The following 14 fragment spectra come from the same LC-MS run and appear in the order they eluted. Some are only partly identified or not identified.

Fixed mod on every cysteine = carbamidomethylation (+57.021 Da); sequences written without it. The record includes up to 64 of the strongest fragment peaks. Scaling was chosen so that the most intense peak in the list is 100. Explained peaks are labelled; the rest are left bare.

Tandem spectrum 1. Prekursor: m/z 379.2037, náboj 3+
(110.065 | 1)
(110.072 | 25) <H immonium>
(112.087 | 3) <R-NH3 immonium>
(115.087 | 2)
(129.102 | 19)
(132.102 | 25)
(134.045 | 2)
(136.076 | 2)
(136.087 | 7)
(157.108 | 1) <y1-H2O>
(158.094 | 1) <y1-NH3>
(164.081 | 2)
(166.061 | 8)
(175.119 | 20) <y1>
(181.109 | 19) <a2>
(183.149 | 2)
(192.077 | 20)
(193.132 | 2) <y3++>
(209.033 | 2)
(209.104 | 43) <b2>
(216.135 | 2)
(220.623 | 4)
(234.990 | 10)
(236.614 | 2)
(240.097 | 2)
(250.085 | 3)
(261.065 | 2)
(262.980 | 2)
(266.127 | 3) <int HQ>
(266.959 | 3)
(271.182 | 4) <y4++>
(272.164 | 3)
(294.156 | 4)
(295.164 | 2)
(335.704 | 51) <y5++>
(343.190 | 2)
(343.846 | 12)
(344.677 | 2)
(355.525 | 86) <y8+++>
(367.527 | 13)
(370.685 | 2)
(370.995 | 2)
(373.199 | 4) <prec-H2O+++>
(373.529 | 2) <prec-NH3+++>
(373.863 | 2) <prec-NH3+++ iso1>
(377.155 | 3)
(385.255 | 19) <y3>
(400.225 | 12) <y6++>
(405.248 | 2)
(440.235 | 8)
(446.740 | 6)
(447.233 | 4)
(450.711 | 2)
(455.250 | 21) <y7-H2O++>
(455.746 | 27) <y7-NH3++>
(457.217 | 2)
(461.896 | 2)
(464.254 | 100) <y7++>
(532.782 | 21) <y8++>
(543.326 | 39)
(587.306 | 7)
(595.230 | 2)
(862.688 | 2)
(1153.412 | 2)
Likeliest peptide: AHQEERPIR
Confidence: 0.99
PTMs: none
Order taken from the database: P7-I8

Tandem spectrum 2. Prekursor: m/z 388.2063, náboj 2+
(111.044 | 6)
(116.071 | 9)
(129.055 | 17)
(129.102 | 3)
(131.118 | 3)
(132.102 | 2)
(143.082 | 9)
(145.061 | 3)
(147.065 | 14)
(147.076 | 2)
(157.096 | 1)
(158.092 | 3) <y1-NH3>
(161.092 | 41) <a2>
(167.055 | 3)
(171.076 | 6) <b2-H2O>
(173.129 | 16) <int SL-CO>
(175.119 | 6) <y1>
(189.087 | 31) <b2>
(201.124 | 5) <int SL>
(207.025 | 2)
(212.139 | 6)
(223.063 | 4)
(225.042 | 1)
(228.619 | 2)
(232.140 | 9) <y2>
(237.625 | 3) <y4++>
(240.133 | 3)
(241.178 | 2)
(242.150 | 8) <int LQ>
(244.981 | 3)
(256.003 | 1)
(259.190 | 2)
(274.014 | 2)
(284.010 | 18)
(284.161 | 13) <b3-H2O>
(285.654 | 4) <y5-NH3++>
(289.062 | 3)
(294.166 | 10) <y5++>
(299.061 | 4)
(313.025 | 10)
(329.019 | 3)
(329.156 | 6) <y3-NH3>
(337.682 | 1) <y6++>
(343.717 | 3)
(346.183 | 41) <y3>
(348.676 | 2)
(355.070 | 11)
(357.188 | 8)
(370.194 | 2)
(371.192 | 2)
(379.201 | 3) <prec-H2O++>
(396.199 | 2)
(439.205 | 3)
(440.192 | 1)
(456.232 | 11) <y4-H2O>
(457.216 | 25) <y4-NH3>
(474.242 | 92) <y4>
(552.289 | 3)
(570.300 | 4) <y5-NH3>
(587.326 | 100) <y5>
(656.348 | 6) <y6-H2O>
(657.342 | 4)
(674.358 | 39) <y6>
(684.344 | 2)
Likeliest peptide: TSLQNGR
Confidence: 0.99
PTMs: none
Order taken from the database: none

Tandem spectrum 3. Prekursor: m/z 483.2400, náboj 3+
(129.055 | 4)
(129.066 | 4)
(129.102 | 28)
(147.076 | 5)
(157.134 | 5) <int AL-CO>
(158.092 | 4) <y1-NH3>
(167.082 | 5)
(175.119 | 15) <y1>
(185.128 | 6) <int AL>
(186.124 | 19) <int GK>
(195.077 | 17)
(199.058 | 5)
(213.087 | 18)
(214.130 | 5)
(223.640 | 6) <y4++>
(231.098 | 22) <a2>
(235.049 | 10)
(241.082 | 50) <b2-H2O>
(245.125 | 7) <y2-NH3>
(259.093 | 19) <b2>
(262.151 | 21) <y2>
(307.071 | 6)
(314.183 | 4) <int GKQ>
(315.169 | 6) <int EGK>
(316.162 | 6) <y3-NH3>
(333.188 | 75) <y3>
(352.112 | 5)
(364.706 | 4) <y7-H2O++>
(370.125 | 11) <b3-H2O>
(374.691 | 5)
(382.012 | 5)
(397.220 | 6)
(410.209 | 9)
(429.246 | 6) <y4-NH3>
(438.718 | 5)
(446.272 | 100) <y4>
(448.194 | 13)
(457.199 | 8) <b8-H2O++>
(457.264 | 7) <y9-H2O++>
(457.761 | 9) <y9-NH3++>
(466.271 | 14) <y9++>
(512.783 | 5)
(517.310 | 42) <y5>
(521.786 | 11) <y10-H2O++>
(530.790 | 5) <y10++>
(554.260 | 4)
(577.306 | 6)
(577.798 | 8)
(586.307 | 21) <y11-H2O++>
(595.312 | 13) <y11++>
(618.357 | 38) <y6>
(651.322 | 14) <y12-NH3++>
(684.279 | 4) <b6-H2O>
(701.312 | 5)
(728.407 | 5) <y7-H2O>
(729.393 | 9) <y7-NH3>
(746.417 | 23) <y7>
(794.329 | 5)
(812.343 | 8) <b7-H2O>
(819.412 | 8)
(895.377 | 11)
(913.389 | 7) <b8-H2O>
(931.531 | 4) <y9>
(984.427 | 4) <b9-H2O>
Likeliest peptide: EEEEGKQTALASR
Confidence: 0.99
PTMs: none
Order taken from the database: G5-K6

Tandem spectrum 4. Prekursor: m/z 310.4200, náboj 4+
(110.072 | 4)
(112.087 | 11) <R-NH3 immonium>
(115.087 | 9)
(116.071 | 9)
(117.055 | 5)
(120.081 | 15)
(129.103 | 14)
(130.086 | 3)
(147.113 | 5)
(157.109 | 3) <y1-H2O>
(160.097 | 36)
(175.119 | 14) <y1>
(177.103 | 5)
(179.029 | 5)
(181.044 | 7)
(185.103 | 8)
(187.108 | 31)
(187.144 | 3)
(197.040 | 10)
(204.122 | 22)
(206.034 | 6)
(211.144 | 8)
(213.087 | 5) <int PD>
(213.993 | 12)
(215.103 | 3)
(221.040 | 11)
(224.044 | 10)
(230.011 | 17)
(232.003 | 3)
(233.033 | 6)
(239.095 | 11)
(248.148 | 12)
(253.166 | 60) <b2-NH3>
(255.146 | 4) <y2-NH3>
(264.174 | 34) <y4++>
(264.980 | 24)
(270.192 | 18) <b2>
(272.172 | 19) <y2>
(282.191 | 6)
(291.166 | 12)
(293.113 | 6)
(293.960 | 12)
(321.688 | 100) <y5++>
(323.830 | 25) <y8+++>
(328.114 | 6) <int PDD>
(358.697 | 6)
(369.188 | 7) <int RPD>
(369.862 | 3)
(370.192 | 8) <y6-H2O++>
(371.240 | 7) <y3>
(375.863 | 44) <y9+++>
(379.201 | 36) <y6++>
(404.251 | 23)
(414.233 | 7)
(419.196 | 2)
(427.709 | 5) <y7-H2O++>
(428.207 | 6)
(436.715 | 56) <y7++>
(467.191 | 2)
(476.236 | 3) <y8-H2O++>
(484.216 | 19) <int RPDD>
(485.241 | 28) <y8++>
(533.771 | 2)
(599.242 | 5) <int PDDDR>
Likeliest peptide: LRPDDDRVPR
Confidence: 0.99
PTMs: none
Order taken from the database: none

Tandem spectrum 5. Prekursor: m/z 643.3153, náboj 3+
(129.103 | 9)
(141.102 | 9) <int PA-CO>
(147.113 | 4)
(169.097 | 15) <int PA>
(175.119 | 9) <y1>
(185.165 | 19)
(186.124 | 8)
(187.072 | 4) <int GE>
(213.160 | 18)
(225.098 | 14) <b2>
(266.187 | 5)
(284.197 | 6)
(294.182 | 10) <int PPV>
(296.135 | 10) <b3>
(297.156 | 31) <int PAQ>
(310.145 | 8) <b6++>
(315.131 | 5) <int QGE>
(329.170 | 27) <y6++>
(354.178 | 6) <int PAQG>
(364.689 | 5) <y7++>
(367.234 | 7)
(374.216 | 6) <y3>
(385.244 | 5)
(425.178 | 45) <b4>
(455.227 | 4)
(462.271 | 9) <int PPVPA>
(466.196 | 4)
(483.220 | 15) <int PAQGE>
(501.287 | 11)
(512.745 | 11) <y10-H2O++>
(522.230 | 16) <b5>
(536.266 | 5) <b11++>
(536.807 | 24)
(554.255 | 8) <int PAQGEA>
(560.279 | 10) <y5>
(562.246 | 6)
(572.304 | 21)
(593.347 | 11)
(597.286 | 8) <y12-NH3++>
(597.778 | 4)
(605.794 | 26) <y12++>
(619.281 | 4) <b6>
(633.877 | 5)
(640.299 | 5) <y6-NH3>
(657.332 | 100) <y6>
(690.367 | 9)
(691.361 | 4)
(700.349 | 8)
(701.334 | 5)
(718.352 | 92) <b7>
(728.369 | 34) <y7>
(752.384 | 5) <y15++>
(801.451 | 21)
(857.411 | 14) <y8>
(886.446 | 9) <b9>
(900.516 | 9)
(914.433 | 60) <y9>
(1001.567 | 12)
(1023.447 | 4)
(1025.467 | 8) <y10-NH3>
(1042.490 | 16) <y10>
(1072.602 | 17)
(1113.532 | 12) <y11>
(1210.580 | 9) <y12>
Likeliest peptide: SHAEPPVPAQGEAPGEQAR
Confidence: 0.99
PTMs: none
Order taken from the database: S1-H2, G15-E16, Q17-A18

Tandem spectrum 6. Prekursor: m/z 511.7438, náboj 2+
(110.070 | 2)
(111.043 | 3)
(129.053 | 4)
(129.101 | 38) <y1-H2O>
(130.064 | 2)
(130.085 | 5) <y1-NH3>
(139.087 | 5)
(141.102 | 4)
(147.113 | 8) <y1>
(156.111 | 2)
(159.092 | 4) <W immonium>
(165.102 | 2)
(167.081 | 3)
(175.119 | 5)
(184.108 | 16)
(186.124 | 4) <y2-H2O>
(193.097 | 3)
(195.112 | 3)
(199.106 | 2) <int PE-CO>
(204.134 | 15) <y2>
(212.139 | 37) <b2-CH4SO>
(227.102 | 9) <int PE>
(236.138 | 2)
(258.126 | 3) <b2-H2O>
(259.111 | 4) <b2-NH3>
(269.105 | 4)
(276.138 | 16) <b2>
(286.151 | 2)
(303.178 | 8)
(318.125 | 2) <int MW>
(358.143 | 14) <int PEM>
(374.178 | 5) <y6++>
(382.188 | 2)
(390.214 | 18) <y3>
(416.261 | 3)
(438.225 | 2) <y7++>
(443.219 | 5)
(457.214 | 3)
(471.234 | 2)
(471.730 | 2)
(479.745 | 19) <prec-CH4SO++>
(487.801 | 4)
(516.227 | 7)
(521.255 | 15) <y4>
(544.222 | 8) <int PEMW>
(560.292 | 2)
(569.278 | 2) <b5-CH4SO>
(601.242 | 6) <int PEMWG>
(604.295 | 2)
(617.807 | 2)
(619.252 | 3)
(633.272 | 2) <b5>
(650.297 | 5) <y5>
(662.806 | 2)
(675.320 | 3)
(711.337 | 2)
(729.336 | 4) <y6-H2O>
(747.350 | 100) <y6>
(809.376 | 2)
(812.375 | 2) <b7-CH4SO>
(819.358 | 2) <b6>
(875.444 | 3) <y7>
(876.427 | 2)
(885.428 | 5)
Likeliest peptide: M[+15.9949]KPEMWGK
Confidence: 0.99
PTMs: oxidation on M1
Order taken from the database: none

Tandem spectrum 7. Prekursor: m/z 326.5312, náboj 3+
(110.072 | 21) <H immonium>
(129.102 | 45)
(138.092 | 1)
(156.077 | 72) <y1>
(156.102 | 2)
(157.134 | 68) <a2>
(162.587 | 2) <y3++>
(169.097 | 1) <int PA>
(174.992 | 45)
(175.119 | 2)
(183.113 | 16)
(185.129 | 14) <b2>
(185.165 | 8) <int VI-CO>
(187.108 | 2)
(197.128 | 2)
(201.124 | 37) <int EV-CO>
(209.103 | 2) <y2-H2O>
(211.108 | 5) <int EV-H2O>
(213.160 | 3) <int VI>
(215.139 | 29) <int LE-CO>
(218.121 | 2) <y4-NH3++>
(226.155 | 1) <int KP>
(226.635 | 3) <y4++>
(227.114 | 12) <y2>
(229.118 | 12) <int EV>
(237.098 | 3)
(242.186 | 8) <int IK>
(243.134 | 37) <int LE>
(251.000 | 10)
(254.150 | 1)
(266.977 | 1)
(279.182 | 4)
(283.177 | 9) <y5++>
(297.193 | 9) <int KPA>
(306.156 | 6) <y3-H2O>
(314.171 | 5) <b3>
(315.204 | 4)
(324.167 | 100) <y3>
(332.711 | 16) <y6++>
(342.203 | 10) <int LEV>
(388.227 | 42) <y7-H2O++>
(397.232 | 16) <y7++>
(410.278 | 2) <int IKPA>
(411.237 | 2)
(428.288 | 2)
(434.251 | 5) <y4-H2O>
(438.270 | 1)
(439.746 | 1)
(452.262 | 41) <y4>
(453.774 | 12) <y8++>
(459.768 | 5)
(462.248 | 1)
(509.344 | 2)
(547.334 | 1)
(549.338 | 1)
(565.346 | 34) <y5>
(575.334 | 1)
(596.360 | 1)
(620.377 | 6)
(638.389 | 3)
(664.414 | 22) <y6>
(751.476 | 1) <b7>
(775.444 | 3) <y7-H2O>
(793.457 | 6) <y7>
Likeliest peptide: ALEVIKPAH
Confidence: 0.99
PTMs: none
Order taken from the database: none

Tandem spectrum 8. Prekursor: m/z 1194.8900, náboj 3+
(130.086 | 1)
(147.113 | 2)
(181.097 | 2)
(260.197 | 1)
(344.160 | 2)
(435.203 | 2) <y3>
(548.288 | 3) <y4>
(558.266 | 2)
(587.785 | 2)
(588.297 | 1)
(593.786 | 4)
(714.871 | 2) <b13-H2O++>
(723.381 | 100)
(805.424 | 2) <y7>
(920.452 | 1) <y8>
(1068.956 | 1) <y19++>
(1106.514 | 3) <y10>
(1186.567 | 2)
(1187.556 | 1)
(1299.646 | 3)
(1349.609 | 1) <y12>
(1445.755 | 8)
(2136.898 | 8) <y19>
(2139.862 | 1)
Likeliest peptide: HQRQLTPPEGSSKSEQDQAENEGEDSAVLMER
Confidence: 0.60
Runners-up: none of these (prob. 0.40)

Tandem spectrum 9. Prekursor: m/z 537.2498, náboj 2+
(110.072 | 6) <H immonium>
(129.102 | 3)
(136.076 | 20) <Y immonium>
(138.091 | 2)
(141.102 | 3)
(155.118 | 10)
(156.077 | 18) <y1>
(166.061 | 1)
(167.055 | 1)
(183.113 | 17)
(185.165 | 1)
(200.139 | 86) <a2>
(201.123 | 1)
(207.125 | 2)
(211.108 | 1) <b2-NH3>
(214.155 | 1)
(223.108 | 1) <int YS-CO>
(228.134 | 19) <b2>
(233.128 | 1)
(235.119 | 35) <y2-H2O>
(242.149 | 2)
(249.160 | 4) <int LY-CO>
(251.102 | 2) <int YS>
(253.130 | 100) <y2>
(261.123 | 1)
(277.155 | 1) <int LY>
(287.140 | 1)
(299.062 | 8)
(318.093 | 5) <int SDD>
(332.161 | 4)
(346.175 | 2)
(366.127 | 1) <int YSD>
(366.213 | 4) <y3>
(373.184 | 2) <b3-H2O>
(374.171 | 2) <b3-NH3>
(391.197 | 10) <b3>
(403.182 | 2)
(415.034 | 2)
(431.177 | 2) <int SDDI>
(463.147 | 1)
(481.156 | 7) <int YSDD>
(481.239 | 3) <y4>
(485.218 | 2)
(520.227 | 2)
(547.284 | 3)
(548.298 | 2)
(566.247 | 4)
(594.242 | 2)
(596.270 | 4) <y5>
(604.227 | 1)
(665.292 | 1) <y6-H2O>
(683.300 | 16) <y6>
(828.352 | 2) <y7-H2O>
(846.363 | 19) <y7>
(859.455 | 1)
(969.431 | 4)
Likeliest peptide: NLYSDDIPH
Confidence: 0.99
PTMs: none
Order taken from the database: N1-L2

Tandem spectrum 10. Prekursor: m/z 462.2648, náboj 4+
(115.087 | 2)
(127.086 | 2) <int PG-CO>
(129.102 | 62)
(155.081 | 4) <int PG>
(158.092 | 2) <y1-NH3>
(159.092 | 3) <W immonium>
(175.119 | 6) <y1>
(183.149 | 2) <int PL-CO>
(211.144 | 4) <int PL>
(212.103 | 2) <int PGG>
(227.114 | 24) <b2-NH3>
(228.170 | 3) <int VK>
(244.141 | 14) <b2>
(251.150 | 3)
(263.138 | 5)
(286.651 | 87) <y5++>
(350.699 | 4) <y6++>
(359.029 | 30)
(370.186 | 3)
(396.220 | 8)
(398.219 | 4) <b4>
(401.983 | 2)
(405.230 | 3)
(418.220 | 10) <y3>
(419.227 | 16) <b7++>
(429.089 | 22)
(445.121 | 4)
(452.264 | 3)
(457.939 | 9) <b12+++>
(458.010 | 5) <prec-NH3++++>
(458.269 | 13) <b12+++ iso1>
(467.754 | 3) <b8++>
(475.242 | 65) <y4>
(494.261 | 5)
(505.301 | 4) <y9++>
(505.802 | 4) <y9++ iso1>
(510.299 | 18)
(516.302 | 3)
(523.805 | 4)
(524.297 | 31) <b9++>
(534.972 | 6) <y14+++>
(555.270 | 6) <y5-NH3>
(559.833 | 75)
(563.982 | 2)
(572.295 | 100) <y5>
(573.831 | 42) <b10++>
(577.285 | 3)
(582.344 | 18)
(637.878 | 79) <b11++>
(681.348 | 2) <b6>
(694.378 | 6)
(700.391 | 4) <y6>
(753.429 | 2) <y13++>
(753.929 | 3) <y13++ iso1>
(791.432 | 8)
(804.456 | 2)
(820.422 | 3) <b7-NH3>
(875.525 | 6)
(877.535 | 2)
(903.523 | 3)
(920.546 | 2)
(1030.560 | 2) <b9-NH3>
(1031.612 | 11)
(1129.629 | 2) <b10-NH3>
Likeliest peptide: SRPGPWRPLVKPGGWR
Confidence: 0.99
PTMs: none
Order taken from the database: S1-R2, P5-W6, G14-W15

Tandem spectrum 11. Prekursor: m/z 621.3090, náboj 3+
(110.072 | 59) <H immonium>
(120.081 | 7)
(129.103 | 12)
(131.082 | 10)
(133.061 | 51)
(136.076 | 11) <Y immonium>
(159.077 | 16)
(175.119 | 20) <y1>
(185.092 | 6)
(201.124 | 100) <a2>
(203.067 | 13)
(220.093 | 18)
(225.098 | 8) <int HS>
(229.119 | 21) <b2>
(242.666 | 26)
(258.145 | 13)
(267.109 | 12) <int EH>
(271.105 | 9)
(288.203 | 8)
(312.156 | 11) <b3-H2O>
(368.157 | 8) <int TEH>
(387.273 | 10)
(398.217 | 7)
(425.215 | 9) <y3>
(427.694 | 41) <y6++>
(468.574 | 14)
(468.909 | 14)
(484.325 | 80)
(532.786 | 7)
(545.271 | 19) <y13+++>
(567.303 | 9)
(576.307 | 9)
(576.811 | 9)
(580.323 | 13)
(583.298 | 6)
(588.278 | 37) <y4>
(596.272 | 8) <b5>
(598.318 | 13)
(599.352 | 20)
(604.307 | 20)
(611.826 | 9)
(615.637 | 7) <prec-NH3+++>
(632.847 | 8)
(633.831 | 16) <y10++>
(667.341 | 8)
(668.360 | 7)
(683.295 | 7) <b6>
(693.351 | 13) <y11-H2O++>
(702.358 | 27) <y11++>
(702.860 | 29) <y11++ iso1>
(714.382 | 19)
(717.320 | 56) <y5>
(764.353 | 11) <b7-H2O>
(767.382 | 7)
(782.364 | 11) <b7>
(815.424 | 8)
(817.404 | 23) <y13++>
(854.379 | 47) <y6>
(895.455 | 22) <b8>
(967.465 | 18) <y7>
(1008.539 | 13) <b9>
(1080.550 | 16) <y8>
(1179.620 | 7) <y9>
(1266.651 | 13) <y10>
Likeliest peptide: DITEHSVLIHEYYSR
Confidence: 0.99
PTMs: none
Order taken from the database: D1-I2, T3-E4, Y13-S14

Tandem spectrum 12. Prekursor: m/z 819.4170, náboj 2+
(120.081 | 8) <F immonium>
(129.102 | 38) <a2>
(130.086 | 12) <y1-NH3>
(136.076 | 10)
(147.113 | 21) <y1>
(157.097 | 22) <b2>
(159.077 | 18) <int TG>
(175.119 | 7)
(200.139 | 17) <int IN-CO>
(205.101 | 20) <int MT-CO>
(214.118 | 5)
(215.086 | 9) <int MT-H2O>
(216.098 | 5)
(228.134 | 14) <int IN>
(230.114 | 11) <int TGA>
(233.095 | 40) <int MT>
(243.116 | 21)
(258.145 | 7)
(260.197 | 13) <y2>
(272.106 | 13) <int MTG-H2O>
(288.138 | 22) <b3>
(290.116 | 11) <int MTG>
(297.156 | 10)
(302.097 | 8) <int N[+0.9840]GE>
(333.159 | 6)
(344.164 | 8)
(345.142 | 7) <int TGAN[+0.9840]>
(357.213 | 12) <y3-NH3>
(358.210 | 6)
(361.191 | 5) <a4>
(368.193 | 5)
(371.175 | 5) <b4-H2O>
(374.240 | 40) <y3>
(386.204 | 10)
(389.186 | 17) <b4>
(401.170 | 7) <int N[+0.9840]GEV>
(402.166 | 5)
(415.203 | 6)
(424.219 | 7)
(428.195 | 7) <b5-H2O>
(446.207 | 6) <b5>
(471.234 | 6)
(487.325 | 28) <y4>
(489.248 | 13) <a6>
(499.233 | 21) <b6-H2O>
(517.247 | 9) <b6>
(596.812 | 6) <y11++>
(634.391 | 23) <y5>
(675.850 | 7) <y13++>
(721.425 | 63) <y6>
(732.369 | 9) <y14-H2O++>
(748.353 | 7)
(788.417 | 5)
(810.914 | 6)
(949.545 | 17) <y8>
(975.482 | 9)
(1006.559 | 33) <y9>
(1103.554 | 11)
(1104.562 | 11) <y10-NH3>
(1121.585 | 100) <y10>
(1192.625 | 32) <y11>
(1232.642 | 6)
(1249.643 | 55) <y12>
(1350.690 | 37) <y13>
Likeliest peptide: GVMTGAN[+0.9840]GEVSFINIK
Confidence: 0.99
PTMs: deamidation on N7
Order taken from the database: G1-V2, E9-V10

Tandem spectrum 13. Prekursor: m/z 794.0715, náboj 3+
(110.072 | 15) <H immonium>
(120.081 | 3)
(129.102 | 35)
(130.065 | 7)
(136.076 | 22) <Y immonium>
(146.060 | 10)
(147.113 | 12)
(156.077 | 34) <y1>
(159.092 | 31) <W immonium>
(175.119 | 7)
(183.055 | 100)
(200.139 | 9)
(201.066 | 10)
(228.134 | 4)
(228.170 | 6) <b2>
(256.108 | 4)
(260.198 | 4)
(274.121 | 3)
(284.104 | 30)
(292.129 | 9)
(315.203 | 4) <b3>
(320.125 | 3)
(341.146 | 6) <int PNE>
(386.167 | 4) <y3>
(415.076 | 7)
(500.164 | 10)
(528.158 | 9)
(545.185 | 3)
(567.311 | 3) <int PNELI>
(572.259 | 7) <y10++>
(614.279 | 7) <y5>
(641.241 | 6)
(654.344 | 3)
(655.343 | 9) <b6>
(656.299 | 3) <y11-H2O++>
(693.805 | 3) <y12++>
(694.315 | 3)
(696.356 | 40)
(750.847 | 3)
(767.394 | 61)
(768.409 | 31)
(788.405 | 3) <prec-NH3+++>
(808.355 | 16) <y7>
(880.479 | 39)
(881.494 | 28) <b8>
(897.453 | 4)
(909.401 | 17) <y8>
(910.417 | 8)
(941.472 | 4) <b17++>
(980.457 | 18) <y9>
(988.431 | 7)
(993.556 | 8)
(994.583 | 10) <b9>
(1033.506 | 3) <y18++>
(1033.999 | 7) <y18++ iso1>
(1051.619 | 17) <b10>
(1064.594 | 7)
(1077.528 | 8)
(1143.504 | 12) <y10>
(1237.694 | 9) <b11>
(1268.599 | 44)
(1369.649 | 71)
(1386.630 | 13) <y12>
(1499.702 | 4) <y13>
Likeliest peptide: KVSPNELILGWYATGHDITEH
Confidence: 0.99
PTMs: none
Order taken from the database: K1-V2, P4-E6, G15-H16, T19-E20

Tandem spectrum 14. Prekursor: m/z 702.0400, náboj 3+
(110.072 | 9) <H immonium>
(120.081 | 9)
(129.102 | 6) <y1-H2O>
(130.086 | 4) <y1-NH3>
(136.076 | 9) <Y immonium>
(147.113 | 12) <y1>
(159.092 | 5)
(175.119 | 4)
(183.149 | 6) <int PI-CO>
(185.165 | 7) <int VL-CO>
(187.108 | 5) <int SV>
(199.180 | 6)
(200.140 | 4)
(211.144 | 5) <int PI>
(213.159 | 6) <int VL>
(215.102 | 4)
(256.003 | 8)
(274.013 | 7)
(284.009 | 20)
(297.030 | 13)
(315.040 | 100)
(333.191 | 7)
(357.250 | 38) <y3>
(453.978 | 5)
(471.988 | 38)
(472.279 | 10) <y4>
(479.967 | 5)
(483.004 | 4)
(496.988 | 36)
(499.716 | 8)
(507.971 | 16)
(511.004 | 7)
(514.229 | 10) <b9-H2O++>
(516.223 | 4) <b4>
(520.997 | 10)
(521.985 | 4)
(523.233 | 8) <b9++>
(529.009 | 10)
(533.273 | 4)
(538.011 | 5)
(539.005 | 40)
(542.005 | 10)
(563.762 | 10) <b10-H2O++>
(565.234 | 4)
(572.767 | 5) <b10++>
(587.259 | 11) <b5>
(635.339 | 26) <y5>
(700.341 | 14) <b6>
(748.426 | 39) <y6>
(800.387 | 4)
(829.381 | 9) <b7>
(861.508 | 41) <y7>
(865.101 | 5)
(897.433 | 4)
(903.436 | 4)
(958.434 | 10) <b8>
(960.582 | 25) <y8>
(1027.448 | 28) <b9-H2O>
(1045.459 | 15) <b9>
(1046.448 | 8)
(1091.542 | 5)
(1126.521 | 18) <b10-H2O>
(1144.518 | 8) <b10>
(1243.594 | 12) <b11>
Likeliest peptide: SYQHAIEESVVLIYDPIK
Confidence: 0.99
PTMs: none
Order taken from the database: S1-H4, P16-I17

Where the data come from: Biological source: Homo sapiens. Peptides were fragmented with HCD.